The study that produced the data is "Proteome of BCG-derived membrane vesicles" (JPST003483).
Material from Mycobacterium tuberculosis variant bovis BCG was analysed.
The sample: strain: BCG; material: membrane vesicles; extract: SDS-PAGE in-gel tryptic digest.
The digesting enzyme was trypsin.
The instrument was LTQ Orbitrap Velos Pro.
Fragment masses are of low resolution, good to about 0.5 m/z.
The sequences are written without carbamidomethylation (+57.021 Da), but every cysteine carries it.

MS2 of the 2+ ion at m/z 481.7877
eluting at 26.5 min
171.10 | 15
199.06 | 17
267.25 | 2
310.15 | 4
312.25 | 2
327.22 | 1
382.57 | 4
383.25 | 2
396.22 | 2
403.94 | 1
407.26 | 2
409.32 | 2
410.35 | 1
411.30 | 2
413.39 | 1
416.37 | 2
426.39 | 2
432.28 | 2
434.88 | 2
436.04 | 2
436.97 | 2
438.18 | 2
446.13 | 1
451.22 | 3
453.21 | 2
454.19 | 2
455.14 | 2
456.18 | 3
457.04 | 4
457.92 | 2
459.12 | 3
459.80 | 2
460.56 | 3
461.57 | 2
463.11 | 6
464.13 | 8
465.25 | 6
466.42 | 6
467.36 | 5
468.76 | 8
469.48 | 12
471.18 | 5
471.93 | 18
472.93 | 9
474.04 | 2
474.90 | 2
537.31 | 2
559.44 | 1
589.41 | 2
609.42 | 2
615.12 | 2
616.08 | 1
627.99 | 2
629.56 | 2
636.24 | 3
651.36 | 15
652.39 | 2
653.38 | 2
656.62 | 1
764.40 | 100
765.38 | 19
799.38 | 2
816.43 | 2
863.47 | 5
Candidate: VVINNLYK
Certainty: 99%
Molecular formula: C45H75N11O12
Monoisotopic mass: 961.5597 Da
Species: Mycobacterium tuberculosis
Residues the ladder does not order: N4-L6
Matched peaks: y2 at 310.15, y5 at 651.36, y6 at 764.40, y7 at 863.47, b2 at 199.06, b3 at 312.25, b6 at 653.38, b7 at 816.43, b7-NH3 at 799.38, a2 at 171.10, y5 iso1 at 652.39, y6 iso1 at 765.38